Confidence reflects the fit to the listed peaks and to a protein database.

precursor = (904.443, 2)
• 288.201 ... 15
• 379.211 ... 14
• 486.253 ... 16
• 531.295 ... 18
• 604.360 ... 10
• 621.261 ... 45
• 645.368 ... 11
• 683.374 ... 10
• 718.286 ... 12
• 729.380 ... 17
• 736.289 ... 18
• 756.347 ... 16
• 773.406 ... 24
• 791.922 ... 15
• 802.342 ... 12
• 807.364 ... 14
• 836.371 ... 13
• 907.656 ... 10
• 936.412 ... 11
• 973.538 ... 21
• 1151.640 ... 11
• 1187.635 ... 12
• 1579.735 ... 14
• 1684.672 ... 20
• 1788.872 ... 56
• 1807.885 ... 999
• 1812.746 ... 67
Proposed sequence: (pyro)-QDKEHDVSLEIQDLR
Conf.: 90%
Runners-up: n/a
Elemental formula: C76H122N22O29
Calculated mass: 1806.8748 Da
Intensity explained: 78%
Bond coverage: 6 of 14
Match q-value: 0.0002
From protein: Hyaluronan and proteoglycan link protein 3 (HAPLN3, Q96S86)
Species: Homo sapiens
Observed mass: 1806.871 Da
Order not fixed by the main ion series: Q1-H5, S8-L9, E10-I11, Q12-D13, L14-R15
Peaks accounted for:
m/z 288.201: y2
m/z 531.295: y4
m/z 621.261: b5
m/z 718.286: b6-H2O
m/z 736.289: b6
m/z 773.406: y6
m/z 973.538: y8
m/z 1187.635: y10
m/z 1807.885: prec

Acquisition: Sample organism: Homo sapiens. Enzyme used for proteolysis: trypsin. What were the spectra measured on? timsTOF Pro. The software merged each recognised isotope cluster into one peak at charge 1.